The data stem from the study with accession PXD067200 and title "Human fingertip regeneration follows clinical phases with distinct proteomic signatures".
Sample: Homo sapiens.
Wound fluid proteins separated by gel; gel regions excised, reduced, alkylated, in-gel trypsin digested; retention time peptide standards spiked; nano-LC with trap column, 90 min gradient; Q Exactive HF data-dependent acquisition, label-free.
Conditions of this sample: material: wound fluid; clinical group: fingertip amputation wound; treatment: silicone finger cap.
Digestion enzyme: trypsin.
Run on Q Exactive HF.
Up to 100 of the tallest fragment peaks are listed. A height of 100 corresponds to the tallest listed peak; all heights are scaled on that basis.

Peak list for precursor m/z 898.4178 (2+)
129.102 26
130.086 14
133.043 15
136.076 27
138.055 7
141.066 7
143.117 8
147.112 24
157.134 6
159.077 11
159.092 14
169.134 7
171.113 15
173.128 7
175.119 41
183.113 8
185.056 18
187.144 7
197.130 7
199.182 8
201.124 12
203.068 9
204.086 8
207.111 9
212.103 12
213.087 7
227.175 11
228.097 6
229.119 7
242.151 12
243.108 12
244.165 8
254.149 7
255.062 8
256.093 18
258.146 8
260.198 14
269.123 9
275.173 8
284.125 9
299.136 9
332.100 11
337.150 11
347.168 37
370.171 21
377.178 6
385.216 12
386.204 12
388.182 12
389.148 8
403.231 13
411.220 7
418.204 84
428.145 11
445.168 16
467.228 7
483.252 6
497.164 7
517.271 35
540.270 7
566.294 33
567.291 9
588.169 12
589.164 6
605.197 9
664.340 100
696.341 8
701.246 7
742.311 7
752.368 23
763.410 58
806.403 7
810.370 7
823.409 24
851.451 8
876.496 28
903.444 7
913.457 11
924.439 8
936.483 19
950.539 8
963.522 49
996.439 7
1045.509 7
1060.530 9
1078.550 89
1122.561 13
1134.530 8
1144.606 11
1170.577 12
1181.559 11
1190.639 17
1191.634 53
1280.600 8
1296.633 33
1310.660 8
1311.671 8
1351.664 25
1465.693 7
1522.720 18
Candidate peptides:
* DSAGNC(+57.02)LDSLVFVAGDR (0.99)
Theoretical neutral mass: 1794.8207 Da | Precursor error: +0.2 ppm | Bond coverage: 14 of 16 | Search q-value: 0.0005 | From protein: Complement C1s subcomponent (C1S, P09871) | Measured neutral mass: 1794.821 Da | Specificity: one end was not made by the enzyme
Annotation:
175.119 → y_1
347.168 → y_3
418.204 → y_4
517.271 → y_5
664.340 → y_6
763.410 → y_7
876.496 → y_8
963.522 → y_9
1078.550 → y_10
1191.634 → y_11
1351.664 → y_12
1465.693 → y_13
1522.720 → y_14
203.068 → b_2
445.168 → b_5
605.197 → b_6
1060.530 → y_10-H2O
185.056 → b_2-H2O
256.093 → b_3-H2O
428.145 → b_5-NH3
588.169 → b_6-NH3
701.246 → b_7-NH3
141.066 → int(SA-H2O)
143.117 → int(VA-CO)
159.077 → int(SA)
171.113 → int(VA)
173.128 → int(SL-CO)
183.113 → int(SL-H2O)
201.124 → int(SL)
229.119 → int(LD)
243.108 → int(AGN)
332.100 → int(GNC(+57.02))
389.148 → int(C(+57.02)LD)
133.043 → imm C(cam)